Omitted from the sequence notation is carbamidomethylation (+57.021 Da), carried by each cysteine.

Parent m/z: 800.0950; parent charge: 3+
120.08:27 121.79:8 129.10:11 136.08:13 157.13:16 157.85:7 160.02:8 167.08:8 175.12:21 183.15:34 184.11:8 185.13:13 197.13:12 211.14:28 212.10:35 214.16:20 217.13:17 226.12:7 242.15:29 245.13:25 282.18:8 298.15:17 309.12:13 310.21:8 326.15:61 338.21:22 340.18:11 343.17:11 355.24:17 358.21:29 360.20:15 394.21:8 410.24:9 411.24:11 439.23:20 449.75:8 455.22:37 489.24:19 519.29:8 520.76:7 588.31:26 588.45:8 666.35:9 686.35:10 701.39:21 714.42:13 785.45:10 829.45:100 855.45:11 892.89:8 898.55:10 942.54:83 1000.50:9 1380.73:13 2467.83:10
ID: QLLANYESVPNNIIGAIVEANR (probable)
Calculated monoisotopic mass: 2397.2652 Da | Mass error: -0.9 ppm | Explained intensity: 57% | Source protein: UDP-glucose 6-dehydrogenase (ugd, B4F145) | Residues: 260-281 | Protein's organism: Proteus mirabilis | Precursor neutral mass: 2397.263 Da
Peak labels: y8+ at 829.45 | y9+ at 942.54 | int PNN at 326.15 | int PN at 212.10 | b2+ at 242.15 | y5+ at 588.31 | b3-NH3+ at 338.21 | y1+ at 175.12 | y6+ at 701.39 | int PNNI at 439.23 | a2+ at 214.16 | y4+ at 489.24 | b3+ at 355.24 | int LA-CO at 157.13 | y3+ at 360.20 | Imm-Y at 136.08 | int LA at 185.13 | int VP at 197.13 | y3-NH3+ at 343.17 | b6-NH3+ at 686.35 | b9-H2O+ at 1000.50 | int PN-CO at 184.11

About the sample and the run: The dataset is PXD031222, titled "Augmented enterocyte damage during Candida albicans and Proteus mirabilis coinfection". The study's record names Candida albicans and Proteus mirabilis HI4320. Pellets were bead-beaten in SDS lysis buffer; supernatants were concentrated on C4 SPE. Proteins were reduced, alkylated, acetone-precipitated and digested with trypsin/LysC. Nano-LC on a 50 cm C18 column, positive ESI, Q Exactive HF data-dependent Top15 HCD, label-free. Conditions of this sample: strain: HI4320; medium: KBM cell culture medium; treatment: none (unconditioned medium); time: 5 h. Enzyme: trypsin. Mass spectrometer: Q Exactive HF.